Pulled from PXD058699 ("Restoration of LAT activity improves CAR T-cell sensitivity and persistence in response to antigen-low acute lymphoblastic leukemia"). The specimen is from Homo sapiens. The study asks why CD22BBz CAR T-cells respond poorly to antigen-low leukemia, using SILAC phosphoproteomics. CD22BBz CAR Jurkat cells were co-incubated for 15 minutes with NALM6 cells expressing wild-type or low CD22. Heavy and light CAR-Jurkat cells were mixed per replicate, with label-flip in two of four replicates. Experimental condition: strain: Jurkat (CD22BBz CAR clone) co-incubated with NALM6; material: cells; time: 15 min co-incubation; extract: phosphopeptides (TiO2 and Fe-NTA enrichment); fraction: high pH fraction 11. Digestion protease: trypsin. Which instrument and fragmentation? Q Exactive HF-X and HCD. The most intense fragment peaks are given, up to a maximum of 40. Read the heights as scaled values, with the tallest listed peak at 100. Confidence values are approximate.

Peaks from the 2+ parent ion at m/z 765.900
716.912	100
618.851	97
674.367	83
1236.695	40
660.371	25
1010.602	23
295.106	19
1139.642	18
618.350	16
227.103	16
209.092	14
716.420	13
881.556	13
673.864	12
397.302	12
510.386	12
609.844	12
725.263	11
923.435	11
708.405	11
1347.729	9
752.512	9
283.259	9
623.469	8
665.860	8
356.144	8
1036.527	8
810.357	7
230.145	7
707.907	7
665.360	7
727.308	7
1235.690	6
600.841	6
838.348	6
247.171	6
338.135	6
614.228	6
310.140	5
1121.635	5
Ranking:
1. LT[Phospho]PEEEEILNK[Label:2H(4)]K[Label:2H(4)]	99%
Formula: C63H100[2H]8N15O26P | Theoretical neutral mass: 1529.7830 Da | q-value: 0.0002 | Source protein: Small ribosomal subunit protein eS8 (RPS8, P62241) | Location: 129-140 | Measured neutral mass: 1529.785 Da | Order not fixed by the main ion series: L1-T2
Assigned peaks: 283.26 = y2 +K[Label:2H(4)]K[Label:2H(4)], 397.30 = y3 +N, 510.39 = y4 +L, 623.47 = y5 +I, 752.51 = y6 +E, 881.56 = y7 +E, 1010.60 = y8 +E, 1139.64 = y9 +E, 1236.70 = y10 +P, 618.85 = y10^2, 295.11 = b2 +LT[Phospho], 1121.64 = y9-H2O, 609.84 = y10-H2O^2, 660.37 = y11-H3PO4^2, 810.36 = b7-H3PO4, 923.44 = b8-H3PO4, 1036.53 = b9-H3PO4, 716.91 = precursor-H3PO4^2, 209.09 = internal-PE-H2O, 227.10 = internal-PE, 247.17 = internal-NK[Label:2H(4)], 338.14 = internal-PEE-H2O, 356.14 = internal-PEE, 614.23 = internal-PEEEE